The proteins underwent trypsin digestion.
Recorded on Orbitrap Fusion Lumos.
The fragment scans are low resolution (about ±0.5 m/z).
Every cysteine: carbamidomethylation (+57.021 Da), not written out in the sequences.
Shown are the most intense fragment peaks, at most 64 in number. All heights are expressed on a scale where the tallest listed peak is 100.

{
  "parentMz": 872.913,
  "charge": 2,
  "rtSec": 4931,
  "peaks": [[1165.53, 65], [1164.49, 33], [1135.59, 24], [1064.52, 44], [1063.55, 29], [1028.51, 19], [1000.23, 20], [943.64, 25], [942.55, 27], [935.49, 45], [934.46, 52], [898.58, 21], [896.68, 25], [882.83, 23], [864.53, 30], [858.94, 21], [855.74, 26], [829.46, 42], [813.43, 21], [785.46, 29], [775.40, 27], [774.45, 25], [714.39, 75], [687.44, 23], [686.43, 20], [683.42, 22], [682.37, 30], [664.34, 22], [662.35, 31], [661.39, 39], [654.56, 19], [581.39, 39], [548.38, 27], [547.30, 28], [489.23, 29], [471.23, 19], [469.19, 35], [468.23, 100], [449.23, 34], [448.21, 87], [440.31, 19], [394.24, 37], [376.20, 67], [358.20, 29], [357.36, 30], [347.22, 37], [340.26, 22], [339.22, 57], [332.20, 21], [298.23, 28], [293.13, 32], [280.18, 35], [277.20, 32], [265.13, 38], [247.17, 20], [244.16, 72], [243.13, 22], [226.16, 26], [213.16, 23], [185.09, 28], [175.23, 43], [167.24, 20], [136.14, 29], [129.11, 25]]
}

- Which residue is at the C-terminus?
  Arginine, written R.

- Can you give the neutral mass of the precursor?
  (m/z − 1.00728) × 2 = 1743.811 Da.

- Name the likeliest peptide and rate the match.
  (pyro)-QINELTECLNVTGDR
Confidence in the match: 0.99

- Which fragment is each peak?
  175.23	y1
339.22	b3
347.22	y3
440.31	a4
448.21	y4
449.23	y4 iso1
468.23	b4
469.19	b4 iso1
547.30	y5
581.39	b5
661.39	y6
664.34	b6-H2O
682.37	b6
774.45	y7
934.46	y8
1063.55	y9
1164.49	y10

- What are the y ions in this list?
  y1, y3, y4, y5, y6, y7, y8, y9 and y10.

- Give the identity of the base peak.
  That peak, m/z 468.23, is b4: the first 4 residues (QINE), charge 1+.